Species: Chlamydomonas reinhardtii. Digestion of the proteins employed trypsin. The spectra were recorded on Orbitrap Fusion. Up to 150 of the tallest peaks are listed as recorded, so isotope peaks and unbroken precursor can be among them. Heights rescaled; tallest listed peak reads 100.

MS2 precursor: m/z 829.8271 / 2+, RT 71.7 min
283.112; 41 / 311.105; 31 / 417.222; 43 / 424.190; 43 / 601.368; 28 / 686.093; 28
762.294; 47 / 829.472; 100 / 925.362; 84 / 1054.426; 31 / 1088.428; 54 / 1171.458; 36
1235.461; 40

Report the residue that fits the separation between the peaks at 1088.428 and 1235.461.
With a residue mass of 147.035, methionine (M) with oxidation matches the gap of 147.033.

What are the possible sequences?
M[Oxidation]YLM[Oxidation]YYDDDAGNR (0.99)

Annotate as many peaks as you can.
a2	283.112
b2	311.105
y4	417.222
b3	424.190
y7	762.294
y8	925.362
y9	1088.428
y10-CH4SO	1171.458
y10	1235.461

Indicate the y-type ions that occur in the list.
y4, y7, y8, y9 and y10.

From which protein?
Nucleolar protein 10 (CHLRE_05g237700v5, A8J8A6), residues 1 to 13.

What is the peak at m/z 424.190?
The ion b3 accounts for m/z 424.190: the first 3 residues (MYL), charge 1+.

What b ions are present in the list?
b2 and b3.